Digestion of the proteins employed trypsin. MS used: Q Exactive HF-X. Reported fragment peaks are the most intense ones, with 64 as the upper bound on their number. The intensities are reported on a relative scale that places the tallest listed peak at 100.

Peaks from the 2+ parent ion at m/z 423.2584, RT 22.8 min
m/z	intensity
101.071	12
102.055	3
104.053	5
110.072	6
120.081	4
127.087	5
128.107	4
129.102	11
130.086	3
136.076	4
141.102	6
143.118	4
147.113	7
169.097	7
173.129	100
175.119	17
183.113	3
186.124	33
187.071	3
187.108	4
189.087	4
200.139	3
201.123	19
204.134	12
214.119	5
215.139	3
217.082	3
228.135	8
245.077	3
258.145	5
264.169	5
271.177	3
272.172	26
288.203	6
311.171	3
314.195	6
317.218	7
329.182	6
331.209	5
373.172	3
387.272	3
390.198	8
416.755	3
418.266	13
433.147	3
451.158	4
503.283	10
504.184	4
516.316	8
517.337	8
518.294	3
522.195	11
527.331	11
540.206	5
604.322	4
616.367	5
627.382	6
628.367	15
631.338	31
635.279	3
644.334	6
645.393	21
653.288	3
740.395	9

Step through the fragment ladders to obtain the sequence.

The neutral mass of the precursor (m/z 423.2584, 2+) is 844.502 Da.

y fragments, read from the C-terminus, starting with one water and one proton (19.018):
y1 147.113: +128.095 = K
y2 204.134: +57.021 = G
y3 317.218: +113.084 = L/I
y4 418.266: +101.048 = T
y5 517.337: +99.071 = V
y6 645.393: +128.056 = Q
End of the y ladder to MH+: 200.12 = perhaps L/I + S, or T + V (order unknown)

Start at 1.007 (a proton) and follow the b series from the N-terminus:
b2 201.123: +200.116 = perhaps L/I + S, or T + V (order unknown)
b3 329.182: +128.059 = Q

The steps fix <200.116>QVTLGK, where a mass stands for residues that they leave open. Leu and Ile weigh the same, so both are written L.

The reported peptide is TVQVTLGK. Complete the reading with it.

TV accounts for the 200.116 gap (calc. 200.116).
Peptide mass: 844.502 Da (calculated).

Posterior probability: 99%
Interpreted peaks: 101.071 imm. Q, 129.102 y1-H2O, 130.086 y1-NH3, 147.113 y1, 173.129 a2, 183.113 b2-H2O, 186.124 y2-H2O, 187.108 y2-NH3, 200.139 int. VQ-CO, 201.123 b2, 204.134 y2, 215.139 int. TL, 228.135 int. VQ, 311.171 b3-H2O, 314.195 y6-H2O++, 317.218 y3, 329.182 b3, 418.266 y4, 517.337 y5, 627.382 y6-H2O, 628.367 y6-NH3, 645.393 y6